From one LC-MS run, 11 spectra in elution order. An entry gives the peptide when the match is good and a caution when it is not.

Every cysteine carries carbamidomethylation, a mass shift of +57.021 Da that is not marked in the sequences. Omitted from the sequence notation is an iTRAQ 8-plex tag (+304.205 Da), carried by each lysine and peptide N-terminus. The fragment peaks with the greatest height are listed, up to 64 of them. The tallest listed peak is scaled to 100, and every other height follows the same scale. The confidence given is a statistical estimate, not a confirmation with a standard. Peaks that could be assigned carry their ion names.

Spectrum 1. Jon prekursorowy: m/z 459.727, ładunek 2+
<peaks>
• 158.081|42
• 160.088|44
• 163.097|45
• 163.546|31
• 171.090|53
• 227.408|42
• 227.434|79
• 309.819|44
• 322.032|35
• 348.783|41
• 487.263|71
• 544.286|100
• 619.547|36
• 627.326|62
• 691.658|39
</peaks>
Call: no confident match
Neutral mass: 917.439 Da

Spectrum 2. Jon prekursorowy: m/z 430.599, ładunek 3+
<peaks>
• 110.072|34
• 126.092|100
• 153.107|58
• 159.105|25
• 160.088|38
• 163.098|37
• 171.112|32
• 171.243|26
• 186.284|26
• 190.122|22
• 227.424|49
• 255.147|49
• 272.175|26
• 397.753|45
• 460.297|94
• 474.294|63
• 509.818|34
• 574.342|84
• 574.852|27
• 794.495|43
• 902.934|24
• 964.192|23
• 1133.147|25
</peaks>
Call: not identified
Neutral mass: 1288.775 Da

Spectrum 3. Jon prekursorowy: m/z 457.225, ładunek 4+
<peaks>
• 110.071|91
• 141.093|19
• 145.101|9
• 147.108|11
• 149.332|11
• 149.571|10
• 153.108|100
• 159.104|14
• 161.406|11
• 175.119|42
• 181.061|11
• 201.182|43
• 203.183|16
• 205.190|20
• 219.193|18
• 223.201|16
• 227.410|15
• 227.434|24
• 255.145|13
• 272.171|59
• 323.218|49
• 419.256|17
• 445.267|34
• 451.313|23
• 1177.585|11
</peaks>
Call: no peptide assigned
Neutral mass: 1824.871 Da

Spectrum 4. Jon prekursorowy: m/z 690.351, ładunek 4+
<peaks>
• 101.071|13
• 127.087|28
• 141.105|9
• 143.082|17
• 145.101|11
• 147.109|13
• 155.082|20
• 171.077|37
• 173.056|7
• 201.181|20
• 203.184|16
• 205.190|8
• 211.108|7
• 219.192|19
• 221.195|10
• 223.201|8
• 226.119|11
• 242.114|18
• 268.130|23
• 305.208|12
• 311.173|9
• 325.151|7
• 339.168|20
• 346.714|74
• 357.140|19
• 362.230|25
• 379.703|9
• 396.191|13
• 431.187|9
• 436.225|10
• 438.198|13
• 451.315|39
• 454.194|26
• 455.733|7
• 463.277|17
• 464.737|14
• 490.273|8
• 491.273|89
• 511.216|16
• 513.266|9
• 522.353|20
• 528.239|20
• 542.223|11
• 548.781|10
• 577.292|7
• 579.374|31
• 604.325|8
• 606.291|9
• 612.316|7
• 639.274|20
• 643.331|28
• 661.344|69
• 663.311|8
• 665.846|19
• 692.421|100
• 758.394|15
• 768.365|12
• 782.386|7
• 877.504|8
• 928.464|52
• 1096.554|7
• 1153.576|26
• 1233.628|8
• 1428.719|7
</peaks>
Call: none found
Neutral mass: 2757.375 Da

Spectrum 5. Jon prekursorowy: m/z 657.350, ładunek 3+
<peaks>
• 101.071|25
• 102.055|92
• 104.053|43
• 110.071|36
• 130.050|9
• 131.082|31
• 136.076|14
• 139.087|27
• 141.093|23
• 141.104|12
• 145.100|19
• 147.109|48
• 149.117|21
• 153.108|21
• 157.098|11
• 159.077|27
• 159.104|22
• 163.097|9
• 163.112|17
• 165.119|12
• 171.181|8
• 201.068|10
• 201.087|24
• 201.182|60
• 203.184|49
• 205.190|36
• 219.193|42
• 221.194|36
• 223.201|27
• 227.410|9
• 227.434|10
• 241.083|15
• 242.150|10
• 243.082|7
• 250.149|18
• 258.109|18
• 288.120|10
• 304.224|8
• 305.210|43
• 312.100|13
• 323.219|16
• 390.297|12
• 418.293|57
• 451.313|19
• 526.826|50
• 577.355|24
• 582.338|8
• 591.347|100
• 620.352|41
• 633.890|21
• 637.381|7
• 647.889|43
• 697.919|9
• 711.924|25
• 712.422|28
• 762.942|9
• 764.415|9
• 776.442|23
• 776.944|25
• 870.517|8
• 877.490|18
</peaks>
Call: unidentified
Neutral mass: 1969.028 Da

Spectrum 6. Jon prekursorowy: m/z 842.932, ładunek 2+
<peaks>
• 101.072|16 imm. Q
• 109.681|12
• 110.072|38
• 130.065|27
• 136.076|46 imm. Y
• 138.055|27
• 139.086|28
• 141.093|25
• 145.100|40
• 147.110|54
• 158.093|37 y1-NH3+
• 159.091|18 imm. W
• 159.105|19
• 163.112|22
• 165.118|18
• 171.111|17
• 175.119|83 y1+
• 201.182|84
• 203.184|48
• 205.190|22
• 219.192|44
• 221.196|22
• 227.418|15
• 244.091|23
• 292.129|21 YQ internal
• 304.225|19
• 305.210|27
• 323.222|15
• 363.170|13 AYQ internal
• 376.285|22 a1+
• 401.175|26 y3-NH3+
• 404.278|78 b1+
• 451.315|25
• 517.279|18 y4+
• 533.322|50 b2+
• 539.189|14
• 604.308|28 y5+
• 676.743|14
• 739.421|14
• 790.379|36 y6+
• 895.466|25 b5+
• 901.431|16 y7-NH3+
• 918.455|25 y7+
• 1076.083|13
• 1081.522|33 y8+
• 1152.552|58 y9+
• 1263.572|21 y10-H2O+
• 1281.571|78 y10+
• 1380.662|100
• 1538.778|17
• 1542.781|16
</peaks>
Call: VEAYQWSVNER
Conf.: firm, 98%
Monoisotopic mass: 1683.8523 Da; Share of listed intensity explained: 47%; Bond coverage: 8 of 10; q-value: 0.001; Neutral mass: 1683.849 Da; Order not shown by the fragments: V8-E10

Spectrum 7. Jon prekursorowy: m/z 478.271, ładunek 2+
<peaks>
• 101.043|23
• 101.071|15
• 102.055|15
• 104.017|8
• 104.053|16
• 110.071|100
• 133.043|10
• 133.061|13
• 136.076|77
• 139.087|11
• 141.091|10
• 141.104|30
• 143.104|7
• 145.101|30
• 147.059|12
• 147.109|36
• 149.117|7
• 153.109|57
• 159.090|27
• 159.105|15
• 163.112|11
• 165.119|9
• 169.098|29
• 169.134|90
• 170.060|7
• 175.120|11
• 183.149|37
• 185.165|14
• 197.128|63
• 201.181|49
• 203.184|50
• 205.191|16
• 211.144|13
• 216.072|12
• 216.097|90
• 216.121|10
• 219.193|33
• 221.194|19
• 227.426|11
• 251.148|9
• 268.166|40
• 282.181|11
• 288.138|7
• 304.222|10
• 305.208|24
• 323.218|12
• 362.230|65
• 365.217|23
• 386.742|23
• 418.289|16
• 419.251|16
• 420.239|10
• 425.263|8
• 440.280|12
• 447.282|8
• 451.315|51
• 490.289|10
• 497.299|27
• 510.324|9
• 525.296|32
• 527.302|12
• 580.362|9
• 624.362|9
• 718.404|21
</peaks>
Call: none found
Neutral mass: 954.527 Da

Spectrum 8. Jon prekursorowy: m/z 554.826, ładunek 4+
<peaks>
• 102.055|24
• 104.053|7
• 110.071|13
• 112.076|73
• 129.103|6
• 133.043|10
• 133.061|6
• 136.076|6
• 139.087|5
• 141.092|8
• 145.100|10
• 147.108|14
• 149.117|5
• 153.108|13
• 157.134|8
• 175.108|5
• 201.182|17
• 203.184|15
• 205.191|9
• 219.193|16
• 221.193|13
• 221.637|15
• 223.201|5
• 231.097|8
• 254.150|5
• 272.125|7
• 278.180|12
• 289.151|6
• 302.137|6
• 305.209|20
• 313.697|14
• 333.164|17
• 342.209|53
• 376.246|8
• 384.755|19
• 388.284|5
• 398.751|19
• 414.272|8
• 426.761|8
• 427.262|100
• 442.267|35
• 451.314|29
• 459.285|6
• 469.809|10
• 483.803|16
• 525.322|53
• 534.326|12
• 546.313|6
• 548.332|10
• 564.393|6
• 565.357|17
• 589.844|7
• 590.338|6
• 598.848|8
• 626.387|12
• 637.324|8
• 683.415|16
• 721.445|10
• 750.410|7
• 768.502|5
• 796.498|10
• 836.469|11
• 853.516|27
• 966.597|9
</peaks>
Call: no peptide assigned
Neutral mass: 2215.275 Da

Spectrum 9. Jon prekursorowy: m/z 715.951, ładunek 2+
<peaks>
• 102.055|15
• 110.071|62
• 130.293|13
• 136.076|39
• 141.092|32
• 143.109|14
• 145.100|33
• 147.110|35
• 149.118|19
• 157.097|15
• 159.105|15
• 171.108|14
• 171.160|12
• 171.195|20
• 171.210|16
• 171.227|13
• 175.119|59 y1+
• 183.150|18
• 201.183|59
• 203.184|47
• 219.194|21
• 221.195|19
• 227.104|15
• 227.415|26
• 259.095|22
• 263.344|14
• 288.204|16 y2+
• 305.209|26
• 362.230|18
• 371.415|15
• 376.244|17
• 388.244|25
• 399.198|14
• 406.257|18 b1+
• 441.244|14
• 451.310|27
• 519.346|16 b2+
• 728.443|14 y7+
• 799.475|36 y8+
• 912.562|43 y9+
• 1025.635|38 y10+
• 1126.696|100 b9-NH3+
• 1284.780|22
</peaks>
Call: TLLAGQAALLR
Conf.: good, 85%
Monoisotopic mass: 1429.8924 Da; Share of listed intensity explained: 30%; Bond coverage: 6 of 10; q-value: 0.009; Neutral mass: 1429.887 Da; Order not shown by the fragments: G5-L9

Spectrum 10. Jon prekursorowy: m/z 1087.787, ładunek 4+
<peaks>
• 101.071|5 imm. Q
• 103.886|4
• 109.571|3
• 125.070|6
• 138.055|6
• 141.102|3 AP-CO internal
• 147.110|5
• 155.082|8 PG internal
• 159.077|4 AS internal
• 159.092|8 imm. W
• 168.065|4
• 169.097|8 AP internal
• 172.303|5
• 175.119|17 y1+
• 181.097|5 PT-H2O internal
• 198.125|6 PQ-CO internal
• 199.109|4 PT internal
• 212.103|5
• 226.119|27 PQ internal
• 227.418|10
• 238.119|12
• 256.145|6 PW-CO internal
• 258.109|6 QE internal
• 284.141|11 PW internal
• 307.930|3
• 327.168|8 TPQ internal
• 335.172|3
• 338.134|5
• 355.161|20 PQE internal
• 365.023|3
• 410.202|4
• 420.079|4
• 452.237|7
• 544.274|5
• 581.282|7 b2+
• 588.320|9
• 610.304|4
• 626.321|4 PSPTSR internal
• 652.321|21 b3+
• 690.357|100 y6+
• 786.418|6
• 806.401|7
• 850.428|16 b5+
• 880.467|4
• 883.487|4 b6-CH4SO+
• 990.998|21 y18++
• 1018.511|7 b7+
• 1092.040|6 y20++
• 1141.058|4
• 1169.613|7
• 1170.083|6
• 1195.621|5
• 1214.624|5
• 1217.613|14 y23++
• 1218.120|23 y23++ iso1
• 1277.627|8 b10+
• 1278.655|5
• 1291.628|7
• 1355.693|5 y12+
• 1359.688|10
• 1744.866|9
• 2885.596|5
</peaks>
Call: M[Oxidation]EAPTPASATPQEPWPGPTTPSPTSRPPWAVDPAFAER
Conf.: good, 90%
Monoisotopic mass: 4347.1213 Da; Share of listed intensity explained: 68%; Bond coverage: 11 of 37; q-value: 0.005; Protein match: PDZ and LIM domain protein 7 (PDLIM7, A0A452E9M3); Position in protein: 246-283; Neutral mass: 4347.119 Da; Order not shown by the fragments: M1-E2, P4-T5, P6-A7, S8-T10, P11-W15, P16-P18, P21-R26, P27-D32, P33-E37

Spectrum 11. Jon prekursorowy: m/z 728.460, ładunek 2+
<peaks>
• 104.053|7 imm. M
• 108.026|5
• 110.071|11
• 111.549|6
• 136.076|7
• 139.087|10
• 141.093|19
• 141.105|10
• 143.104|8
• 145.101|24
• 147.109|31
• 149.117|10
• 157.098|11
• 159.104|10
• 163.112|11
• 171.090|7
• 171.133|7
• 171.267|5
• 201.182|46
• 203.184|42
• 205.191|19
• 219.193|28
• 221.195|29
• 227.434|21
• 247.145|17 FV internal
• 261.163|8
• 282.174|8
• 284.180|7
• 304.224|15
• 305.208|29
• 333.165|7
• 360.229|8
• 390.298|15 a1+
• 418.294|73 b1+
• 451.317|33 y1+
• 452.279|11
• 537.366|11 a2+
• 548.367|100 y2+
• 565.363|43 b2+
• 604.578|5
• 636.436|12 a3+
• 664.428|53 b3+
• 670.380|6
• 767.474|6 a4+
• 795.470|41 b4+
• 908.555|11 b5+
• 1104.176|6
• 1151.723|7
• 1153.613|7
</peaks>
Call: IFVMIPK
Conf.: good, 85%
Monoisotopic mass: 1454.9145 Da; Share of listed intensity explained: 46%; Bond coverage: 6 of 6; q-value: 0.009; Neutral mass: 1454.905 Da; Order not shown by the fragments: none

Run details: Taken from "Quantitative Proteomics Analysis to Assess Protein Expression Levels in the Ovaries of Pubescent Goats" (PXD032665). Origin (species): Capra hircus. Experimental condition: strain: Anhui white goat; material: ovary; itraq mix: prepubertal and pubertal ovaries. The peptides come from proteins digested with trypsin. The experiment used Q Exactive HF as its mass spectrometer.